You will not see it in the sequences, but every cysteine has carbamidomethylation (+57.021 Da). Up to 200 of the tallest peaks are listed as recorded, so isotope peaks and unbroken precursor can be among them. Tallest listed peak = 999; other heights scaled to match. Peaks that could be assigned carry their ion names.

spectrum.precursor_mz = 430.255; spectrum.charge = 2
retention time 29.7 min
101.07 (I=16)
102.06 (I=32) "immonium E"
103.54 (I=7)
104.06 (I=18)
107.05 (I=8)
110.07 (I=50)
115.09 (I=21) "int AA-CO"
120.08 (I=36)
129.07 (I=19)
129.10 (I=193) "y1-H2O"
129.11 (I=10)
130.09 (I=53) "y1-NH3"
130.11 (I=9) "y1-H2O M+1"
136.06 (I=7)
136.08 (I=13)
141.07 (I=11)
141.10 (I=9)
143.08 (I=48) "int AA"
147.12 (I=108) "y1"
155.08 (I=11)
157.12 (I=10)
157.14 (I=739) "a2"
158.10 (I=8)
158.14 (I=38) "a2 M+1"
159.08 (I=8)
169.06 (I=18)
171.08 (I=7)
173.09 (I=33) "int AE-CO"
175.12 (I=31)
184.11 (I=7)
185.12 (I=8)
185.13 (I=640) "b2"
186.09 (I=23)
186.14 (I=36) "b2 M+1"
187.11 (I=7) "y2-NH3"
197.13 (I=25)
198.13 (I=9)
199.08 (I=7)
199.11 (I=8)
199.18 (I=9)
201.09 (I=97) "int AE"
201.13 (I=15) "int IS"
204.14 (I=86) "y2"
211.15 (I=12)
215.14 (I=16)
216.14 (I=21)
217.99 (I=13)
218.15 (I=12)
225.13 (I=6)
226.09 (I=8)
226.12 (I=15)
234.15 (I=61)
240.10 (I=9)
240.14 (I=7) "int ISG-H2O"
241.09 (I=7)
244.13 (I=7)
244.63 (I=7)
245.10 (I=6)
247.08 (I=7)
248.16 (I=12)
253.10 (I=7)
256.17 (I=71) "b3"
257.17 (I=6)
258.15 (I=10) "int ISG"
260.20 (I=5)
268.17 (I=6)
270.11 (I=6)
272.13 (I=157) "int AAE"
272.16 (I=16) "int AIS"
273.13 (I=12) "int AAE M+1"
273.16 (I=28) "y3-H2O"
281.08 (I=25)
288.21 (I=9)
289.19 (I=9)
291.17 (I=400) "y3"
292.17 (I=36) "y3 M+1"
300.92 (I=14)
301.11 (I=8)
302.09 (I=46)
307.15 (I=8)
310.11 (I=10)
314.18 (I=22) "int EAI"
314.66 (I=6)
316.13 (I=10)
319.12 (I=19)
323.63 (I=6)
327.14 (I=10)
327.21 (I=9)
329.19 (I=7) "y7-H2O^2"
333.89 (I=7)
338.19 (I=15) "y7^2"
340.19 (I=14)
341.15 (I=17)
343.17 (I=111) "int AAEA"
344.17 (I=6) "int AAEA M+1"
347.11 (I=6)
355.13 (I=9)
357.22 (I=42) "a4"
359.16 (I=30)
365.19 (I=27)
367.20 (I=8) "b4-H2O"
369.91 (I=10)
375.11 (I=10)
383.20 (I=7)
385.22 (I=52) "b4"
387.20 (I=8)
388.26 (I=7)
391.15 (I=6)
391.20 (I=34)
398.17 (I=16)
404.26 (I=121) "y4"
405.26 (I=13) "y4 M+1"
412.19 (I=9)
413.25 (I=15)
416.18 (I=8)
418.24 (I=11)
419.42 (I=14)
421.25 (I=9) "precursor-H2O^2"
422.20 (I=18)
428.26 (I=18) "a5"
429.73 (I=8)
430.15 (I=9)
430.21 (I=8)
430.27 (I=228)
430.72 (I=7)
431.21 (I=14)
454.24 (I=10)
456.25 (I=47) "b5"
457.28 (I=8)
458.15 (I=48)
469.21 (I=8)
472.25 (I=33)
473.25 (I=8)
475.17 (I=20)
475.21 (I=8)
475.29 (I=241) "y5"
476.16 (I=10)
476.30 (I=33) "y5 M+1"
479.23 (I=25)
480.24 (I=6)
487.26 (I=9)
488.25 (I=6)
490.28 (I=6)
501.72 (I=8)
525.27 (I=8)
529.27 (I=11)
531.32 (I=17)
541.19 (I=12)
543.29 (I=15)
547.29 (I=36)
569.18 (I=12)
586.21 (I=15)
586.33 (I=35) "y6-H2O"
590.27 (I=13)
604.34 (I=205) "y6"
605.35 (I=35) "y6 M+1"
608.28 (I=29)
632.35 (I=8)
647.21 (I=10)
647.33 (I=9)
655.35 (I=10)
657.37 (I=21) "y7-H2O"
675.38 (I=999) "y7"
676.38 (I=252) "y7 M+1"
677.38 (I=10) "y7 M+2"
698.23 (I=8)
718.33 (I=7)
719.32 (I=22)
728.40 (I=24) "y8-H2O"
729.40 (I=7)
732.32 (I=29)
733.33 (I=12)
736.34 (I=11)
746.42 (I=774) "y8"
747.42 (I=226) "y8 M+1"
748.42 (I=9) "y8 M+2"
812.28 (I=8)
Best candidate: IAAEAISGK (very high)
Formula: C37H66N10O13
Calculated mass: 858.4811 Da
Observed mass: 858.495 Da

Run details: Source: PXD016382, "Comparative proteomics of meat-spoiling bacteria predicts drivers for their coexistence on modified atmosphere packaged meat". Sample conditions: material: bacterial cells; medium: meat simulation medium; time: exponential growth phase. Digest: trypsin. Instrument: Q Exactive HF-X, HCD.